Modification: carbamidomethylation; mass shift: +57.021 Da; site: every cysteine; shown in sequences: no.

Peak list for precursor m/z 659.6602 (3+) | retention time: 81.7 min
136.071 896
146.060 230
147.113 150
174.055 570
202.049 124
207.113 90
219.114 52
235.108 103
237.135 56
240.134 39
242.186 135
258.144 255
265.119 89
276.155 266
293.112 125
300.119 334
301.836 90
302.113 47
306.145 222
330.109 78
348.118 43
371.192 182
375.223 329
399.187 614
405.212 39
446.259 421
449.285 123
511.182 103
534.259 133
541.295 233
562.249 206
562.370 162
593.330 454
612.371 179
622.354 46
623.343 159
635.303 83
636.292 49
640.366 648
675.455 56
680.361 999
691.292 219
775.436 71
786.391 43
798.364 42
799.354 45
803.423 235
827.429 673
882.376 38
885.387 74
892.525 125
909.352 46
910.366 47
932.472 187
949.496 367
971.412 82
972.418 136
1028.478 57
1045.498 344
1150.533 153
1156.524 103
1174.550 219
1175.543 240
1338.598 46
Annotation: {"147.113": "y1", "207.113": "internal FS-CO", "219.114": "internal FA", "235.108": "internal FS", "242.186": "b2", "258.144": "y2-H2O", "265.119": "internal YE-CO", "276.155": "y2", "293.112": "internal YE", "300.119": "internal PSD", "306.145": "internal SFA", "330.109": "internal EW[+31.9898]-H2O", "348.118": "internal EW[+31.9898]", "375.223": "y3", "399.187": "internal PSDV", "405.212": "y7-H2O++", "446.259": "y4", "511.182": "internal YEW[+31.9898]", "541.295": "b5", "562.249": "internal PSDVY", "593.330": "y5", "612.371": "a6", "622.354": "b6-H2O", "623.343": "b6-NH3", "640.366": "b6", "680.361": "y6", "691.292": "internal PSDVYE", "775.436": "a7", "803.423": "b7", "827.429": "y7", "932.472": "b8", "1028.478": "y8-NH3", "1045.498": "y8", "1150.533": "b9", "1156.524": "y9-H2O", "1174.550": "y9"}
Call: KLPSDVYEW[+31.9898]FSFAVEK, 90%
Modified residues: dioxidation on W9
Share of listed intensity explained: 67%
Measured neutral mass: 1975.959 Da
Stretches of unproven order: K1-L2, P3-D5

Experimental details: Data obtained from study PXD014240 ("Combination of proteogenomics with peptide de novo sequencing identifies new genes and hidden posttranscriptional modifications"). The sample is from Sordaria macrospora. The sample: strain: R19027 (wild type); genotype: wild type; genome: PRJNA391581; material: mycelium; time: 7 days; medium: BMM liquid medium; method: trypsin digestion, pH 8. The proteins had been digested by trypsin.